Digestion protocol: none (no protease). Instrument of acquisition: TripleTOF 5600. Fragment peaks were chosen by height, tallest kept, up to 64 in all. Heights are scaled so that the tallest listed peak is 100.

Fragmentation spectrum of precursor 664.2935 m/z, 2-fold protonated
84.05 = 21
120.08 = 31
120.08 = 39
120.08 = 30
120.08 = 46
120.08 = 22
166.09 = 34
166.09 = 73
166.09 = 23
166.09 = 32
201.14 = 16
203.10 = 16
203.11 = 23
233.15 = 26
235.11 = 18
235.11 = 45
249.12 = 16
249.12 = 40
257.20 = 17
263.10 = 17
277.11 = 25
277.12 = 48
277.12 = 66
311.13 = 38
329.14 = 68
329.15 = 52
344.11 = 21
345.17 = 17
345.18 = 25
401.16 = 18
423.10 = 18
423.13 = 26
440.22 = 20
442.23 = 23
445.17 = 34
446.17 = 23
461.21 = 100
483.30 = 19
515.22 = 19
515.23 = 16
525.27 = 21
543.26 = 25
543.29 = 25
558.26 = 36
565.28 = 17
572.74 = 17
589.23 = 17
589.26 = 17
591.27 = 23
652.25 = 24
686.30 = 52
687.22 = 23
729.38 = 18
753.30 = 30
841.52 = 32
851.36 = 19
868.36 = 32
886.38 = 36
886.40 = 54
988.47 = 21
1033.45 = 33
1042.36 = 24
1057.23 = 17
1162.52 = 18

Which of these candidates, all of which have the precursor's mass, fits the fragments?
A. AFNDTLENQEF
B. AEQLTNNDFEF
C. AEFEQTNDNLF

Pick B, AEQLTNNDFEF. Totals of matched b and y ions: 3 for A, 7 for B and 2 for C.

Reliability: near certain
Peak annotations:
ion	m/z
y1+ +F	166.09
b3+ +AEQ	329.15
b4+ +L	442.23
b5+ +T	543.29
b8+ +NND	886.38
b9+ +F	1033.45
b10+ +E	1162.52
y2-H2O+	277.12
y7-H2O+	868.36
b3-H2O+	311.13
b5-H2O+	525.27
internal-TNND	445.17
imm F	120.08